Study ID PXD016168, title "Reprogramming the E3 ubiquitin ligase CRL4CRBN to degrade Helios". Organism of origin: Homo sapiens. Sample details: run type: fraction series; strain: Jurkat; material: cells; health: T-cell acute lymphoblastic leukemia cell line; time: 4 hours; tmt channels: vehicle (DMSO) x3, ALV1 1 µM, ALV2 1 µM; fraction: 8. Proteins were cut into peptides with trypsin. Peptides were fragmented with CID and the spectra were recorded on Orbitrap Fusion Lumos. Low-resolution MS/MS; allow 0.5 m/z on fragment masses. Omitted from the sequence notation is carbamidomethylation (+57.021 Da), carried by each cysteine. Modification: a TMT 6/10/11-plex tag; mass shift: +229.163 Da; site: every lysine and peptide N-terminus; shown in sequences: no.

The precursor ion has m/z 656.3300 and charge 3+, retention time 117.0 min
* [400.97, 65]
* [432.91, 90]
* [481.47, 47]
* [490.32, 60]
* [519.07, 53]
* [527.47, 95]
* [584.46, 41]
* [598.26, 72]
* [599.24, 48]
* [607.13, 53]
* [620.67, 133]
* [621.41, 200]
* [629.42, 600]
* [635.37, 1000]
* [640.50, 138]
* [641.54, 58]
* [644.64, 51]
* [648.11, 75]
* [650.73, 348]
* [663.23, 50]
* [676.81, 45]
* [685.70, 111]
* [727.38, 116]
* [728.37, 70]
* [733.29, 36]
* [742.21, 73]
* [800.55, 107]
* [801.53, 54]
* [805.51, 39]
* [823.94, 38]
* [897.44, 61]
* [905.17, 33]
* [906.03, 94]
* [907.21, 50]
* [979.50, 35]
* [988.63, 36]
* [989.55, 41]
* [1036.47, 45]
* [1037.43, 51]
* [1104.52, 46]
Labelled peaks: y4 598.26; y5 +E 727.38; y6²⁺ +H 432.91; y7 +N(deam) 979.50; y7²⁺ 490.32; y8 +G 1036.47; y9²⁺ +M 584.46; b3 +ILA 527.47; b4 +L 640.50; b5 +C 800.55; b7 +MG 988.63; b9²⁺ +N(deam)H 620.67; b10²⁺ +E 685.70; parent-H2O³⁺ 650.73; b4 13C 641.54; y5 13C 728.37; b5 13C 801.53
Match: ILALCMGN(deam)HELYM(ox)R
Confidence: fairly high, 95%
Could also be: -
Chemical formula: C82[13C]4H140N21[15N]O24S3
Calculated mass: 1965.9678 Da
Precursor mass error: +0.2 ppm
Intensity explained: 36%
Bonds covered: 8 of 13
Order not shown by the fragments: I1-A3, L11-R14